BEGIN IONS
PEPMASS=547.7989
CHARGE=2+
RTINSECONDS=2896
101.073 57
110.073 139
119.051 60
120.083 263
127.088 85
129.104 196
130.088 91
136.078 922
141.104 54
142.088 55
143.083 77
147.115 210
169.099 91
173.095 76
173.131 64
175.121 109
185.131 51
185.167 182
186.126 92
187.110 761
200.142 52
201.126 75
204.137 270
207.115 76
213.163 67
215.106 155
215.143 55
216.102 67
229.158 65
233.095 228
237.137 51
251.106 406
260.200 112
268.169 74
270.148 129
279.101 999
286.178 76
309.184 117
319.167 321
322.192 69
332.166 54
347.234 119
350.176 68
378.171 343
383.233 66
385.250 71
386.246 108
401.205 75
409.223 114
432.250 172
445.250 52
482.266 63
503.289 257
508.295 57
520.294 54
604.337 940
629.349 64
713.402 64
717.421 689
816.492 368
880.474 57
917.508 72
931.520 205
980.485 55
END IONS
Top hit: YDVITAIDGK (99%)
PTMs: none | Formula: C49H79N11O17 | Backbone bonds with an ion: 9 of 9 | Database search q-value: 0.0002 | Precursor neutral mass: 1093.583 Da
What each peak is:
| m/z | ion |
|---|---|
| 129.104 | y1-H2O |
| 130.088 | y1-NH3 |
| 136.078 | immonium Y |
| 147.115 | y1 |
| 173.095 | int. TA |
| 185.131 | int. AI |
| 185.167 | int. VI-CO |
| 186.126 | y2-H2O |
| 187.110 | y2-NH3 |
| 204.137 | y2 |
| 213.163 | int. VI |
| 215.106 | int. DV |
| 215.143 | int. IT |
| 251.106 | a2 |
| 268.169 | int. ITA-H2O |
| 279.101 | b2 |
| 286.178 | int. ITA |
| 319.167 | y3 |
| 350.176 | a3 |
| 378.171 | b3 |
| 385.250 | int. VITA |
| 401.205 | int. TAID |
| 432.250 | y4 |
| 503.289 | y5 |
| 604.337 | y6 |
| 717.421 | y7 |
| 816.492 | y8 |
| 931.520 | y9 |

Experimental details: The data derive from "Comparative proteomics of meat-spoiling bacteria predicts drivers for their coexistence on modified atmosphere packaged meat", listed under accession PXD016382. The sample: material: bacterial cells; medium: meat simulation medium; time: exponential growth phase. The enzyme used for digestion was trypsin. Instrument: Q Exactive HF-X (fragmentation by HCD).